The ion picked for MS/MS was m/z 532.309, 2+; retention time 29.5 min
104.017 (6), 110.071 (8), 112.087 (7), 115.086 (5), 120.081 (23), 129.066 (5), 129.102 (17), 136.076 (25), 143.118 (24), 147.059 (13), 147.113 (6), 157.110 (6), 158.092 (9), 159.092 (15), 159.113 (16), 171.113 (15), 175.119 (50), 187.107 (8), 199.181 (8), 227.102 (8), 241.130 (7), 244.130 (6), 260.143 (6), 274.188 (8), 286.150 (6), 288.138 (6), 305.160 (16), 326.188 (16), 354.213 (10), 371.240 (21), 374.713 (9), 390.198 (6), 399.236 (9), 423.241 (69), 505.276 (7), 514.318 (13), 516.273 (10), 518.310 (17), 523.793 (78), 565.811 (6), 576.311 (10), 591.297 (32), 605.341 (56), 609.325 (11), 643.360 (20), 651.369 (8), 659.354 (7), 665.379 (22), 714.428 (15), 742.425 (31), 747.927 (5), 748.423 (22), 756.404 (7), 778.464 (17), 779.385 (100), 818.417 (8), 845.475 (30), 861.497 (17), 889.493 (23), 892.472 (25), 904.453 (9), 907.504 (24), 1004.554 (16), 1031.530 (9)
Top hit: RELPFVFR, 99%
Chemical formula: C51H78N14O11; Calculated monoisotopic mass: 1062.5974 Da; Matched intensity: 35%; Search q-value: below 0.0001
Explained peaks:
imm. R-NH3: 112.087
imm. F: 120.081
y1-H2O: 157.110
y1-NH3: 158.092
y1: 175.119
b2: 286.150
y2-NH3: 305.160
a3: 371.240
b3: 399.236
precursor-NH3^2+: 523.793
b5: 643.360
y5: 665.379
a6: 714.428
b6: 742.425
y6: 778.464
a7: 861.497
b7: 889.493
y7: 907.504

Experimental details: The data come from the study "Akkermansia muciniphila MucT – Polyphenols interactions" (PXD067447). The sample material stems from Akkermansia muciniphila ATCC BAA-835. Experimental condition: strain: MucT (ATCC BAA-835); material: cells; medium: basal medium; treatment: vehicle control; time: 21 h. The digestion used trypsin. Spectra were recorded on Orbitrap Exploris 480 using HCD fragmentation.